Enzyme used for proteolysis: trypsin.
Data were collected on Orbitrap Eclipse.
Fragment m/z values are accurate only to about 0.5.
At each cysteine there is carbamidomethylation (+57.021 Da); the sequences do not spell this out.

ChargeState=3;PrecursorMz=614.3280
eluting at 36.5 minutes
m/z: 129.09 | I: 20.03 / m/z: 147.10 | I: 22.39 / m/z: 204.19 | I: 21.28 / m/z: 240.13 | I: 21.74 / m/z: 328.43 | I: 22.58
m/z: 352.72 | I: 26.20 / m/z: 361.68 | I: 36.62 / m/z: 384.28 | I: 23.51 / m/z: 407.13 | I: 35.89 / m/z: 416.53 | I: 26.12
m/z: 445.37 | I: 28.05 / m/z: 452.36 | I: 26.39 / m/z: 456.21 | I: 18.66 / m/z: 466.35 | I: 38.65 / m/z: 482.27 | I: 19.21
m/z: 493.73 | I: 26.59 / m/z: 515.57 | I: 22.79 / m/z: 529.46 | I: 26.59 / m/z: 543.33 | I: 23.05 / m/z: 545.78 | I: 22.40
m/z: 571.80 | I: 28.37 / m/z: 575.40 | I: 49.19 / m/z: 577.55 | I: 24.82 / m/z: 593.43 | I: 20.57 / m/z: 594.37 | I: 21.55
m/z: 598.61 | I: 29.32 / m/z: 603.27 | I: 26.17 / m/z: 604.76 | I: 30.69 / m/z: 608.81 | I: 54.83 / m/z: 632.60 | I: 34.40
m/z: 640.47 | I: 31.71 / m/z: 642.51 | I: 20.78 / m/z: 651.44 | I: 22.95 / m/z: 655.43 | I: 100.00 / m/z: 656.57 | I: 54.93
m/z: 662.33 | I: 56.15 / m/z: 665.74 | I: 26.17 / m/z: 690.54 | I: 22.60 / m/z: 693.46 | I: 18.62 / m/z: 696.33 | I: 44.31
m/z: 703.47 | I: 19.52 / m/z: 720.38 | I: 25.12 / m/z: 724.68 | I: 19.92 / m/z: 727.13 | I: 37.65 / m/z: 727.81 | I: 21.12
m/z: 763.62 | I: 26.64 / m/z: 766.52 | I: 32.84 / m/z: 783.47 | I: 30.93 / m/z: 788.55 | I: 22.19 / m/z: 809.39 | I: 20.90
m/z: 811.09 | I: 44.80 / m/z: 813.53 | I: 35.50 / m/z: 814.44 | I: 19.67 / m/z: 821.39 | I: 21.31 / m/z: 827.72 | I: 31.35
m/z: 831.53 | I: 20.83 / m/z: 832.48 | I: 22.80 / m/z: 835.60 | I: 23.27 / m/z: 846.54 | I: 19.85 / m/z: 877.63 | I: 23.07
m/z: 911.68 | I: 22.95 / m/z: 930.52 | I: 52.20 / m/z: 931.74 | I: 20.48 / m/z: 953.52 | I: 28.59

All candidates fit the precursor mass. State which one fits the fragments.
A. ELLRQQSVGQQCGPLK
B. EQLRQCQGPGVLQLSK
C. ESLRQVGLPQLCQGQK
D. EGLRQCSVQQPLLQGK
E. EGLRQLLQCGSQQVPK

Best fit: D

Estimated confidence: very strong
Explained peaks:
655.43  y6+
656.57  y6+ iso1
930.52  b8+
783.47  y7+
445.37  y4+
416.53  b7++
911.68  y8+
328.43  y6++
147.10  y1+
204.19  y2+
831.53  b7+
642.51  b11++
129.09  y1-H2O+
456.21  b4+ or y8++
693.46  y12++